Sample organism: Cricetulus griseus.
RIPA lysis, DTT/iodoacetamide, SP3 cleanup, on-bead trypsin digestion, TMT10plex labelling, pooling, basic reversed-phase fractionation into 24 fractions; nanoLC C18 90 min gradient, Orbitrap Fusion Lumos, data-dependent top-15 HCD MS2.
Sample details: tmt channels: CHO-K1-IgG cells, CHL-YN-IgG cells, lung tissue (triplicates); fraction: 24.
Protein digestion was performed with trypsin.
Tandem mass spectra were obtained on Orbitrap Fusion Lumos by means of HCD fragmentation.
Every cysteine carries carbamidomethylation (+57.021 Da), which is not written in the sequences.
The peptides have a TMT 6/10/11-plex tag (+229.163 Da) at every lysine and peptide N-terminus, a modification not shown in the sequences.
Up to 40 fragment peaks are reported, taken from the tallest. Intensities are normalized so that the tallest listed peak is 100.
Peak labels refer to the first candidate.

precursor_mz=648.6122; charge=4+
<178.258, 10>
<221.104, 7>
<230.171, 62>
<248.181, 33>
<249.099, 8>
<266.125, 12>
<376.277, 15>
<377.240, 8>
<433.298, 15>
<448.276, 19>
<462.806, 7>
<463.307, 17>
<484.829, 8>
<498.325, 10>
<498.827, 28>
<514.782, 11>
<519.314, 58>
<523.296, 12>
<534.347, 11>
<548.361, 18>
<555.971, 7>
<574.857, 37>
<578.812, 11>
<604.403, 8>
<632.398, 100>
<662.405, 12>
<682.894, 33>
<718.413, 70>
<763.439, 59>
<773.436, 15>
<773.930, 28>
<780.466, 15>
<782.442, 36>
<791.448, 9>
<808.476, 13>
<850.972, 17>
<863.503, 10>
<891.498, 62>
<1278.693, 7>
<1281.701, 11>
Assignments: 230.171 (cleaved tag), 266.125 (internal-QH), 376.277 (y1), 377.240 (b1), 433.298 (y2), 448.276 (b2), 514.782 (b7^2), 519.314 (b3), 534.347 (y3), 574.857 (y6^2), 578.812 (b8^2), 604.403 (a4), 632.398 (b4), 662.405 (y4), 682.894 (y8^2), 718.413 (y9^2), 763.439 (b5), 773.436 (y5-18), 773.930 (y10-17^2), 782.442 (y10^2), 791.448 (y5), 850.972 (y11^2), 863.503 (a6), 891.498 (b6)
Candidates:
1. FAALMQHQATDKEQTGK - 99%
Mods: only the fixed ones; Formula: C105[13C]12H190N27[15N]3O33S; Calculated mass: 2590.4146 Da; Precursor mass error: +2.0 ppm; Explained intensity: 77%; Neutral mass: 2590.420 Da